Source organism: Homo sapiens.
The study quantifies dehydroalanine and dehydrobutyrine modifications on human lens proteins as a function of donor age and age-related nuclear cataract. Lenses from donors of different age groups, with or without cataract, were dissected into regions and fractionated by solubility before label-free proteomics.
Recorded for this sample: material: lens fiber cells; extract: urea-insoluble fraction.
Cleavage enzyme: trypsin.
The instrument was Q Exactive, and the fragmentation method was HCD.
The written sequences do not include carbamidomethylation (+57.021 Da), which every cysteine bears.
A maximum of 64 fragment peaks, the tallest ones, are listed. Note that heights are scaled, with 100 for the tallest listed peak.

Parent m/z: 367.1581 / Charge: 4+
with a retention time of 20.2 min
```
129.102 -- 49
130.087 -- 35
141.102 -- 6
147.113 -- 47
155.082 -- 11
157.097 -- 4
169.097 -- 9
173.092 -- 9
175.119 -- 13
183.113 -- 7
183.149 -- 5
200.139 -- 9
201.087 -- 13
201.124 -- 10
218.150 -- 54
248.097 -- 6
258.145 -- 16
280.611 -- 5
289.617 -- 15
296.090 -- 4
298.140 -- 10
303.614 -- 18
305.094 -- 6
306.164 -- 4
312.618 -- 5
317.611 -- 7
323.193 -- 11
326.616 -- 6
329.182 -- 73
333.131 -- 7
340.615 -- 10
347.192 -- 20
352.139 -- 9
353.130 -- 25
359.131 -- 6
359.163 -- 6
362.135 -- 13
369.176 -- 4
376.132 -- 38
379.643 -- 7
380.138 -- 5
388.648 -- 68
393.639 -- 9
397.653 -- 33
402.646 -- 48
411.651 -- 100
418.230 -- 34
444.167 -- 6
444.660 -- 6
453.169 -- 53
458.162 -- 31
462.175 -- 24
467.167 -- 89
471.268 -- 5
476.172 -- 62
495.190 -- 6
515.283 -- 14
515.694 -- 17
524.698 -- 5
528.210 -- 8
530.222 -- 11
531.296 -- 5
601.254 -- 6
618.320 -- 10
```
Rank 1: ESEPQAAAEPAEAK and a calcium ion in place of two protons (+37.947 Da), position not fixed by the fragments (confidence 40%)
Measured neutral mass: 1464.603 Da
Peak assignments:
m/z 329.182: y3-H2O
m/z 218.150: y2
m/z 129.102: y1-H2O
m/z 147.113: y1
m/z 130.087: y1-NH3
m/z 418.230: y4
m/z 347.192: y3
m/z 258.145: y5^2
m/z 515.283: y5
m/z 298.140: int(AEP)
m/z 201.124: y2-NH3
m/z 200.139: y2-H2O
m/z 369.176: int(AAEP)